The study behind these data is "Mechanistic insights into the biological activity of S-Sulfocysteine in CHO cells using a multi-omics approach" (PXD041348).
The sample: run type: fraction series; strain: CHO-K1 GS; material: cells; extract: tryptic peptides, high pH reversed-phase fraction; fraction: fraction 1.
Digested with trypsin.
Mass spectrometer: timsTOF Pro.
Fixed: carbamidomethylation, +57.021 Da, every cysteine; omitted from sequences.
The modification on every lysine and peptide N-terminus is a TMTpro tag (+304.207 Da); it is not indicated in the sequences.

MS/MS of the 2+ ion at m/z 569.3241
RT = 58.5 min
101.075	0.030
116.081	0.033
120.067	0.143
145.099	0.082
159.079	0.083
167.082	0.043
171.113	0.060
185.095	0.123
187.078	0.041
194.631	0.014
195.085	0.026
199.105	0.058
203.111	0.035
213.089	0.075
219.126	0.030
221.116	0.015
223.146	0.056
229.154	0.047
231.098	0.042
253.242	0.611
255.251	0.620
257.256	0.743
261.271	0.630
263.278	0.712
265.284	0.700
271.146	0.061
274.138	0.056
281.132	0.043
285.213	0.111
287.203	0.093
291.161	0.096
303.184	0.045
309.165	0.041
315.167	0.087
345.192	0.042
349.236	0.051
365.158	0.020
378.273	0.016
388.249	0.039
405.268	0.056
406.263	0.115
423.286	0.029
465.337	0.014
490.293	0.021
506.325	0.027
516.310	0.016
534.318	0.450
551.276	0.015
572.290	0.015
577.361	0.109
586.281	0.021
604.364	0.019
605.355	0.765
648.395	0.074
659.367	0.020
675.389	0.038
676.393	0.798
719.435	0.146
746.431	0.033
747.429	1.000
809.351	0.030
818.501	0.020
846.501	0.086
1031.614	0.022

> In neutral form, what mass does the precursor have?
It comes to 1136.634 Da, via (m/z − 1.00728) × 2.

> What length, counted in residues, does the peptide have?
Its length is 9 residues.

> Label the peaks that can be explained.
y1 +T 120.07
y2 +T 221.12
b1 +T 406.26
b2 +Q 534.32
b3 +A 605.36
b4 +A 676.39
b5 +A 747.43
b6 +V 846.50
y3-H2O 274.14
b2-H2O 516.31
b4-NH3 659.37
a1 378.27
a2 506.33
a3 577.36
a4 648.40
a5 719.44
a6 818.50

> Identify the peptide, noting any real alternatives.
TQAAAVATT (very high, 99%)